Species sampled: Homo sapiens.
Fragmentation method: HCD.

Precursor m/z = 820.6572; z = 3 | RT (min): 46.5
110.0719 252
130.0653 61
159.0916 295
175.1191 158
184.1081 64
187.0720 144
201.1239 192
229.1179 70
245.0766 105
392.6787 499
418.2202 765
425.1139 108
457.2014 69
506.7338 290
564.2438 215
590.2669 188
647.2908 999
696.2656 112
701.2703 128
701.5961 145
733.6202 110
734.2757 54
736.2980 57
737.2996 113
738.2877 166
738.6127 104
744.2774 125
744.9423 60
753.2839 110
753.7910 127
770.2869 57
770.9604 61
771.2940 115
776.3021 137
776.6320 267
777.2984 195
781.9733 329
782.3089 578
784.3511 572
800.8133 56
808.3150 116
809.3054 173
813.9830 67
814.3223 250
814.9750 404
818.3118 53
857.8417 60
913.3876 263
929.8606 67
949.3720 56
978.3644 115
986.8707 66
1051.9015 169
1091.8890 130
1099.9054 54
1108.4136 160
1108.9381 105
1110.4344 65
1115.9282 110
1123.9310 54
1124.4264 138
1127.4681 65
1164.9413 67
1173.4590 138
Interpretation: PC(+57.02)GEEDLEGWC(+57.02)DVEHGGDGWR [secure, 99%]
PTMs: carbamidomethylation on C2 and carbamidomethylation on C11 | Precursor error: -1.8 ppm | Share of listed intensity explained: 52% | Bonds covered: 10 of 20 | From protein: F-box only protein 2 (FBXO2, Q9UK22) | Position in protein: 127-147 | Residues the ladder does not order: P1-G9, G17-D18, G19-W20
Matched peaks: 110.0719: Imm-H, 159.0916: Imm-W, 175.1191: y1, 187.0720: int. GE, 201.1239: int. DL-CO, 229.1179: int. DL, 245.0766: int. ED, 392.6787: y7++, 418.2202: y3, 457.2014: y8++, 506.7338: y9++, 564.2438: y10++, 590.2669: y5, 647.2908: y6, 737.2996: y12++, 784.3511: y7, 814.9750: precursor-NH3+++, 913.3876: y8, 1127.4681: y10, 1173.4590: b10